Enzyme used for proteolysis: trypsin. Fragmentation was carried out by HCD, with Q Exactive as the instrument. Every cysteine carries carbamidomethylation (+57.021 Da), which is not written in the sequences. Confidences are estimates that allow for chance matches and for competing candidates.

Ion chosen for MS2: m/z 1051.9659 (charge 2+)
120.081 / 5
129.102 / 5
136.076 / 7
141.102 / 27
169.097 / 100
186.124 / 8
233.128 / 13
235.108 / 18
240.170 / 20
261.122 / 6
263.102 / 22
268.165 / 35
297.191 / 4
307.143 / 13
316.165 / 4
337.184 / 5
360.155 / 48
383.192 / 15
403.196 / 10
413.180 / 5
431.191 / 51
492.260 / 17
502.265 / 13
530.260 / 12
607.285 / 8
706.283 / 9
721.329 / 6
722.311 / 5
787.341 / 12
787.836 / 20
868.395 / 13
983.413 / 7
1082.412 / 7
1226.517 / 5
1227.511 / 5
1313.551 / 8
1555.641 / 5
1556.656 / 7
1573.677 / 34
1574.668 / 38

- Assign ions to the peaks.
  169.097 (PA internal) | 431.191 (b4+) | 360.155 (b3+) | 1574.668 (y13+ isotope) | 268.165 (PAV internal) | 1573.677 (y13+) | 141.102 (PA-CO internal) | 263.102 (b2+) | 787.836 (y13++ isotope) | 235.108 (a2+) | 492.260 (y4+) | 868.395 (y7+) | 307.143 (y2+) | 233.128 (PY-CO internal) | 502.265 (a5+) | 530.260 (b5+) | 787.341 (y13++) | 403.196 (a4+) | 706.283 (PYSGWD internal) | 186.124 (GK internal) | 1313.551 (y11+) | 607.285 (y5+) | 1556.656 (y13-NH3+) | 136.076 (immonium Y) | 261.122 (PY internal) | 721.329 (y6+) | 1227.511 (y10+ isotope) | 1226.517 (y10+) | 120.081 (immonium F) | 129.102 (y1-H2O+) | 413.180 (b4-H2O+) | 316.165 (FPA internal)

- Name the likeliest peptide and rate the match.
  DFPAVPYSGWDFNDGKCK (99%)

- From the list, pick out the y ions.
  y2, y4, y5, y6, y7, y10, y11 and y13.

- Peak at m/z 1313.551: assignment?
  m/z 1313.551: y11+, the last 11 residues (SGWDFNDGKCK), charge 1+.